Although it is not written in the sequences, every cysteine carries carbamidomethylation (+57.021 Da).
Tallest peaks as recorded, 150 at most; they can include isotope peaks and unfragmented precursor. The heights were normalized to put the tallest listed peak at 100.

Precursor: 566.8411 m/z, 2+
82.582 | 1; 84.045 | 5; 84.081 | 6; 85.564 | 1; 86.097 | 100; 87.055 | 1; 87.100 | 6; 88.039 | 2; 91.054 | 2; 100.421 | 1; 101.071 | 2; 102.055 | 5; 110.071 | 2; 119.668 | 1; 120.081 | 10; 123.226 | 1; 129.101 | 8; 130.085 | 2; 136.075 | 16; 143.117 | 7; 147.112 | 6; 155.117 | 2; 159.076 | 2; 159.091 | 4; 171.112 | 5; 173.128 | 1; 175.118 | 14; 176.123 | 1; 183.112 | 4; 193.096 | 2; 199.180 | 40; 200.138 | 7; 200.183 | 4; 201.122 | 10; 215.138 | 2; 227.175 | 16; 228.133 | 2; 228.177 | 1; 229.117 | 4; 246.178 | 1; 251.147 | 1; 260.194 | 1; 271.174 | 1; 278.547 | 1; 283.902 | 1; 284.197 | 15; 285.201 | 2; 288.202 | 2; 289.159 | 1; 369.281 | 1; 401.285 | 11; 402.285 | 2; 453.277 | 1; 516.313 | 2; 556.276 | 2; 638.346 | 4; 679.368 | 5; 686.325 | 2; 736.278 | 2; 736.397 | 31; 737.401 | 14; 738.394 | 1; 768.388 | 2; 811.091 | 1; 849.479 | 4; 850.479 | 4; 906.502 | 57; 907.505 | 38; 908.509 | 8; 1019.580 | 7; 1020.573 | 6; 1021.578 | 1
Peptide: LLGLGYDLLR (confidence 0.99)
PTMs: none
Formula: C53H89N13O14
Bonds covered: 8 of 9
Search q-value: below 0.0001
From protein: MACPF domain-containing protein (MEDL_14287, A0A8S3QSB2)
Protein's organism: Mytilus edulis
Fragment annotation: 86.097 [imm. L/I]; 87.100 [imm. L/I iso1]; 88.039 [imm. D]; 136.075 [imm. Y]; 143.117 [int(LG-CO)]; 171.112 [int(LG)]; 175.118 [y1]; 176.123 [y1 iso1]; 199.180 [a2]; 200.183 [a2 iso1]; 201.122 [int(DL-CO)]; 227.175 [b2]; 228.133 [int(GLG)]; 228.177 [b2 iso1]; 229.117 [int(DL)]; 271.174 [y2-NH3]; 284.197 [b3]; 285.201 [b3 iso1]; 288.202 [y2]; 401.285 [y3]; 402.285 [y3 iso1]; 516.313 [y4]; 736.397 [y6]; 737.401 [y6 iso1]; 849.479 [y7]; 850.479 [y7 iso1]; 906.502 [y8]; 907.505 [y8 iso1]; 908.509 [y8 iso2]; 1019.580 [y9]

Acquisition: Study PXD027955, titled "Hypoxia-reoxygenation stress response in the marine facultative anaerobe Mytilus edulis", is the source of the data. The analysed material came from Mytilus edulis. Conditions of this sample: material: digestive gland mitochondria; extract: phosphoprotein enrichment; treatment: hypoxia-reoxygenation (10 min anoxia, 15 min reoxygenation). Proteins were cut into peptides with trypsin. The measurements were made on Q Exactive.